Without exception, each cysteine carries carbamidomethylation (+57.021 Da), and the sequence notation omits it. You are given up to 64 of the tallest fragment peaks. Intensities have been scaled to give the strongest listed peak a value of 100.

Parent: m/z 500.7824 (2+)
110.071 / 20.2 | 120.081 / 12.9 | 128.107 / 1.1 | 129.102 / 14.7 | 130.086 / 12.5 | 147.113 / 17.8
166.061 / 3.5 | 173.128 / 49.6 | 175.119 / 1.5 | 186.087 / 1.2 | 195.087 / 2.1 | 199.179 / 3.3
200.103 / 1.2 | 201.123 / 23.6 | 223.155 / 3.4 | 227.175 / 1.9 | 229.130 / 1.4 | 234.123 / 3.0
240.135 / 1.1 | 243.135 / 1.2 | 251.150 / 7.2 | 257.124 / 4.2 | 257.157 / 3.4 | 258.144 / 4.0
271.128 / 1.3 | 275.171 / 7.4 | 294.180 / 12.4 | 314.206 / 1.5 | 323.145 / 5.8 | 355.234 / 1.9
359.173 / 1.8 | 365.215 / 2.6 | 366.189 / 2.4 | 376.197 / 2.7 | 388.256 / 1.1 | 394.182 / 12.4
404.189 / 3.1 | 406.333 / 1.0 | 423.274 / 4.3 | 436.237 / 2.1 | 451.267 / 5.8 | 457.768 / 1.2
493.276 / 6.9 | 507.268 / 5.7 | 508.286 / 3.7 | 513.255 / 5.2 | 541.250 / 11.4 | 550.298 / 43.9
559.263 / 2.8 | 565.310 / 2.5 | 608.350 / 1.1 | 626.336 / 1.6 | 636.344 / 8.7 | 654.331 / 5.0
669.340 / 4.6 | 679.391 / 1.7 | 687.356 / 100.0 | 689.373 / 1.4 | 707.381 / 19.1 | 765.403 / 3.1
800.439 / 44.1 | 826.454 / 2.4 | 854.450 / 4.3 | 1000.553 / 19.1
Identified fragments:
110.071: immonium H
120.081: immonium F
129.102: y1-H2O
130.086: y1-NH3
147.113: y1
173.128: a2
186.087: internal-GGA
195.087: internal-HG
199.179: internal-II-CO
200.103: internal-GAA
201.123: b2
223.155: internal-IH-CO
227.175: internal-II
251.150: internal-IH
257.124: internal-GGAA
294.180: y2
314.206: b3
323.145: internal-HGGA
365.215: y3
423.274: a4
451.267: b4
493.276: y5
508.286: b5
550.298: y6
565.310: b6
608.350: a7
636.344: b7
679.391: a8
687.356: y7
689.373: b8-H2O
707.381: b8
800.439: y8
826.454: a9
854.450: b9
1000.553: parent
Candidate: SIIHGGAAFK [99%]
Calculated mass: 999.5502 Da; Explained intensity: 83%; Cleavages seen: 8 of 9; Precursor neutral mass: 999.550 Da

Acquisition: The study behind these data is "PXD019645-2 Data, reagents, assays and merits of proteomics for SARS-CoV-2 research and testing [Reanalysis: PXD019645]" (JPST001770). Proteolysis: trypsin. Acquisition instrument: Orbitrap Fusion Lumos.